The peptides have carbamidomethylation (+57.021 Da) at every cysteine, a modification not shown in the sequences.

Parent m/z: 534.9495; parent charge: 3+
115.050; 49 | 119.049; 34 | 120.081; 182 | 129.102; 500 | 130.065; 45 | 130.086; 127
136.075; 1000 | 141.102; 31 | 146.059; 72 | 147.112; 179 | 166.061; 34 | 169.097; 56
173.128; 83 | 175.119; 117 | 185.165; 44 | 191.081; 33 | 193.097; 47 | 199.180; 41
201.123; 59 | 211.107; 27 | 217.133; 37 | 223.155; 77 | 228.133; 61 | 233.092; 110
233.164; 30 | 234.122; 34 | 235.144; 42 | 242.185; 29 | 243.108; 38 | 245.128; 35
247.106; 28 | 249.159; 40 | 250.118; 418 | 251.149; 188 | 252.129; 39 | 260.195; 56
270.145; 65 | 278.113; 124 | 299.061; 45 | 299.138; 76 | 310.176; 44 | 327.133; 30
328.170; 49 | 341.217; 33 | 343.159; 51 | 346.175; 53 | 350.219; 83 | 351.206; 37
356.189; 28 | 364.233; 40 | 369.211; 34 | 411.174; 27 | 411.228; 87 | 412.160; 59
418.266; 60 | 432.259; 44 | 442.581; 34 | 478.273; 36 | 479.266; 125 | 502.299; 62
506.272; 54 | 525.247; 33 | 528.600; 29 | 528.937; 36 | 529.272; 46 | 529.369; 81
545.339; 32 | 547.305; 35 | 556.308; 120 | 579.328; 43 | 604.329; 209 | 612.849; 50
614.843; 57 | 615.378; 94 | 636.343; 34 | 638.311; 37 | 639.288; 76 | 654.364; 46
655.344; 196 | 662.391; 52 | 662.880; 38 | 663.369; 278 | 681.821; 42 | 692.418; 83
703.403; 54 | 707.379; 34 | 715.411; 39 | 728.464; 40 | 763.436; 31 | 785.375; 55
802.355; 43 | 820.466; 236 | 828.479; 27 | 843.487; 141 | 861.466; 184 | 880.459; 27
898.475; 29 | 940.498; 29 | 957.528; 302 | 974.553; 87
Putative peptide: NYPATVHGAFLSGLR [99%]
Precursor mass error: -3.0 ppm | Matched intensity: 38% | Backbone bonds with an ion: 8 of 14 | Neutral mass: 1601.827 Da
Annotation: 120.08 (imm. F); 136.08 (imm. Y); 175.12 (y1); 250.12 (a2); 270.15 (internal-PAT); 278.11 (b2); 369.21 (internal-PATV); 432.26 (y4); 442.58 (y13+++); 479.27 (y9++); 506.27 (internal-PATVH); 529.27 (precursor-NH3+++); 545.34 (y5); 579.33 (y11++); 614.84 (y12++); 654.36 (y13-H2O++); 663.37 (y13++); 820.47 (y8); 940.50 (y9-NH3); 957.53 (y9)
Probably mixed in: GGYVLHIGTVGEGTLK, charge 3, m/z 534.29; its peaks: 115.05 (b2); 147.11 (y1); 260.20 (y2); 418.27 (y4); 547.31 (y5); 604.33 (y6); 861.47 (y9); 898.48 (b9); 974.55 (y10)

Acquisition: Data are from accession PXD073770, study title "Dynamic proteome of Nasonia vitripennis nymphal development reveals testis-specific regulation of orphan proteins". The sample material stems from Nasonia vitripennis. enzyme=trypsin. The instrument used was Q Exactive HF.